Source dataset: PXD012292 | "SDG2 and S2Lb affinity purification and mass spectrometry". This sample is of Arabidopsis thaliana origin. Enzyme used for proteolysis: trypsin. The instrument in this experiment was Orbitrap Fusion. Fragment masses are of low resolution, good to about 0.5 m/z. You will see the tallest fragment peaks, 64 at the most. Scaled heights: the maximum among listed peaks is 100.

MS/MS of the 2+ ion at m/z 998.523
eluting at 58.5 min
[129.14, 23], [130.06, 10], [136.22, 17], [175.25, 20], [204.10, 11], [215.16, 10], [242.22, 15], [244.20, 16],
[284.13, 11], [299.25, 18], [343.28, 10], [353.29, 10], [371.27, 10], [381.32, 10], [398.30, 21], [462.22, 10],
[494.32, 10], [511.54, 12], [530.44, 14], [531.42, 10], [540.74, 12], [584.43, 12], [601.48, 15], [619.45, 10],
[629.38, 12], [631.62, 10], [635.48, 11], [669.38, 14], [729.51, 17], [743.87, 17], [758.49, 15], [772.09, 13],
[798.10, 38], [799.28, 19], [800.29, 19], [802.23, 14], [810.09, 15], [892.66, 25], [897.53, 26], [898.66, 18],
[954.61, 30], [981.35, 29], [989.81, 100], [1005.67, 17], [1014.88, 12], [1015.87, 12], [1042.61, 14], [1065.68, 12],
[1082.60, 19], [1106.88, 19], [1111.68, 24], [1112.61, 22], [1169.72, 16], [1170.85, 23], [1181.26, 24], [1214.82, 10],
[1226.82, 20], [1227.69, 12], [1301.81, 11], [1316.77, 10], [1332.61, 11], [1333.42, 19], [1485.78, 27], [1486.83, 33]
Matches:
1) QIGVIGW[Oxidation]GSQGPAQAQNLR (leaning, 70%)
Measured neutral mass: 1995.031 Da
Fragment assignments:
- 175.25: y1 +R
- 530.44: y4 +QNL
- 601.48: y5 +A
- 729.51: y6 +Q
- 897.53: y8 +PA
- 954.61: y9 +G
- 1082.60: y10 +Q
- 1169.72: y11 +S
- 1226.82: y12 +G
- 1485.78: y14 +GW[Oxidation]
- 242.22: b2 +QI
- 299.25: b3 +G
- 398.30: b4 +V
- 1042.61: b10
- 381.32: b4-NH3
- 494.32: b5-NH3
- 989.81: p-H2O++
- 898.66: y8 iso1
- 1227.69: y12 iso1